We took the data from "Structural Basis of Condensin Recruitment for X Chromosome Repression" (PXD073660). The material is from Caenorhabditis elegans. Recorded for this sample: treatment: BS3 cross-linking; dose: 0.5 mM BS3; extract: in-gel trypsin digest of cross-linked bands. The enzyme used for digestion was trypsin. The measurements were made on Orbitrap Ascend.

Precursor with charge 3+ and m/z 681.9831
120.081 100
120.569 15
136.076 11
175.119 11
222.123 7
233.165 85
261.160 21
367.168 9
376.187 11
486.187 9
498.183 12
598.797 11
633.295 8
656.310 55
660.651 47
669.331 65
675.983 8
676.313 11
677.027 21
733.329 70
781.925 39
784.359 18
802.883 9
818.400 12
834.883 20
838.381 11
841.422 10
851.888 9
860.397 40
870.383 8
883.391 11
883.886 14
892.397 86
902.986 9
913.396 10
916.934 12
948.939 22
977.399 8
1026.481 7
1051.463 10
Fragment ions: y1+ 175.119 | y6+ 733.329 | y6++ 367.168 | y13++ 784.359 | y14++ 834.883 | y15++ 892.397 | y16++ 948.939 | b2+ 261.160 | b3+ 376.187 | y6-CH4SO+ 669.331 | y14-CH4SO++ 802.883 | y15-CH4SO++ 860.397 | y15-H2O++ 883.391 | y15-NH3++ 883.886 | y16-CH4SO++ 916.934 | a2+ 233.165 | p-CH4SO+++ 660.651 | p-H2O+++ 675.983 | p-NH3+++ 676.313 | imm(F) 120.081
Potential peptides:
1) FLDTVVQLLEDPENM(ox)AR with a calcium ion in place of two protons (+37.947 Da); the site is not settled 40%